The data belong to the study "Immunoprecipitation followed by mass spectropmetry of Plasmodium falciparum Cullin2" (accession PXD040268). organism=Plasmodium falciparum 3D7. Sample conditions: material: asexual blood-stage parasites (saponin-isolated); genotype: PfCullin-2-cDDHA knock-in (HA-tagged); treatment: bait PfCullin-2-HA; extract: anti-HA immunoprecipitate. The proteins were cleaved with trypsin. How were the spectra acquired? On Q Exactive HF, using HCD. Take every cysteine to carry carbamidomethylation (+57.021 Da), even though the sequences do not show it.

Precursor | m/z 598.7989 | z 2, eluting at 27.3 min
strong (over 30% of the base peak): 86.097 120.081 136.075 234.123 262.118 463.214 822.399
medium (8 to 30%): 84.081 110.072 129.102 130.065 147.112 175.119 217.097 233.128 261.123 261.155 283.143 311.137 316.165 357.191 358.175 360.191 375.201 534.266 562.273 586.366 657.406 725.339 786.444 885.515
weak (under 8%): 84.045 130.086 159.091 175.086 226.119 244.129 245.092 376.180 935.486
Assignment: NFLPYVSDNK (0.99)
Modifications: none
Molecular formula: C55H81N13O17
Monoisotopic mass: 1195.5873 Da
Precursor mass error: -3.4 ppm
Matched intensity: 73%
Protein: Ubiquitin-like protein, putative (PF3D7_0922100, Q8I2T2)
Residues the ladder does not order: N1-F2, Y5-V6
Assigned peaks: 234.123 a2; 120.081 immonium F; 86.097 immonium L/I; 822.399 y7; 262.118 b2; 136.075 immonium Y; 463.214 y4; 375.201 b3; 261.123 int(PY); 129.102 y1-18; 84.081 immonium K-17; 261.155 y2; 233.128 int(PY-28); 725.339 y6; 357.191 b3-18; 360.191 int(PYV); 147.112 y1; 358.175 b3-17; 245.092 b2-17; 376.180 y3; 935.486 y8; 244.129 y2-17; 130.086 y1-17